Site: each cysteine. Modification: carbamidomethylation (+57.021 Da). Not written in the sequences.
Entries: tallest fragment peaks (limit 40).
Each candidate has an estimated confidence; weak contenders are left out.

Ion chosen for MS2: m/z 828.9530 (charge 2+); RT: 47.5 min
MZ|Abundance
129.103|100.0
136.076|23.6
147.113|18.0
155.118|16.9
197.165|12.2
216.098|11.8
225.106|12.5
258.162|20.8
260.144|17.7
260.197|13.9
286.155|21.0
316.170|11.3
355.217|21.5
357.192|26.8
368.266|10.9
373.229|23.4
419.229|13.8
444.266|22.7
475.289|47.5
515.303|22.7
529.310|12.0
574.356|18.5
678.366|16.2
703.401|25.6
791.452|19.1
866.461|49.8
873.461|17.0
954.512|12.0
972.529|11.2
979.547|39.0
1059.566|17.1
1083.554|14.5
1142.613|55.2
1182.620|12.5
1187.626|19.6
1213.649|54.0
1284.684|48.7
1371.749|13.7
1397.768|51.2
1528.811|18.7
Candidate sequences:
1. KMLAAYLYEVSQLK, confident
Formula: C77H125N17O21S
Mass error: -2.5 ppm
Protein match: Cytosolic non-specific dipeptidase (CNDP2, Q96KP4)
Organism: Homo sapiens
Residues whose order the peaks leave open: S11-Q12
Annotation:
129.10	y1-H2O+
136.08	imm(Y)
147.11	y1+
216.10	int(SQ)
260.14	b2+
260.20	y2+
316.17	int(MLA)
355.22	b3-H2O+
373.23	b3+
419.23	int(LAAY)
444.27	b4+
475.29	y4+
515.30	b5+
574.36	y5+
678.37	b6+
703.40	y6+
791.45	b7+
866.46	y7+
954.51	b8+
979.55	y8+
1083.55	b9+
1142.61	y9+
1182.62	b10+
1213.65	y10+
1284.68	y11+
1397.77	y12+
1528.81	y13+

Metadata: The biological material was derived from Homo sapiens. The technique used to fragment the peptides was HCD.